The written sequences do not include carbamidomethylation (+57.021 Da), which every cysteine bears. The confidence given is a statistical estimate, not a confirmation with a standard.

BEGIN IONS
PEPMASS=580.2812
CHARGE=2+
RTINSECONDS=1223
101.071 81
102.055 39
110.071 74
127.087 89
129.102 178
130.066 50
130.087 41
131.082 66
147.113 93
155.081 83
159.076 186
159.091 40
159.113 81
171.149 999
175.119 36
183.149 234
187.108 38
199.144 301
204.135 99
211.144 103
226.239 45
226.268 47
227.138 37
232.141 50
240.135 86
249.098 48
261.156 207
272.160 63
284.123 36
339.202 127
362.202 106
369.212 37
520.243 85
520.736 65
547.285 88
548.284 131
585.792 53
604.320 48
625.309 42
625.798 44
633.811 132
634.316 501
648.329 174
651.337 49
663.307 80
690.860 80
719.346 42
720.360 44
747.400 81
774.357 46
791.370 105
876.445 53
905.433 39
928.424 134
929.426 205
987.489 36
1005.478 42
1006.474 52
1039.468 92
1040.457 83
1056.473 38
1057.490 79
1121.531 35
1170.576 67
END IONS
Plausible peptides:
1) GPEEVTSVEGR	90%
Molecular formula: C47H78N14O20
Backbone bonds with an ion: 7 of 10
Cleavage: one end was not made by the enzyme
Stretches of unproven order: G1-P2, S7-E9
Interpreted peaks:
| m/z | ion |
|---|---|
| 648.329 | y6 |
| 928.424 | b9 |
| 127.087 | a2 |
| 547.285 | y5 |
| 155.081 | b2 |
| 747.400 | y7 |
| 876.445 | y8 |
| 1006.474 | y9 iso1 |
| 232.141 | y2 |
| 1005.478 | y9 |
| 102.055 | imm. E |
| 175.119 | y1 |
| 987.489 | y9-H2O |
| 284.123 | b3 |

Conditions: The protein sample was treated with trypsin for digestion. Instrument = Orbitrap Exploris 480.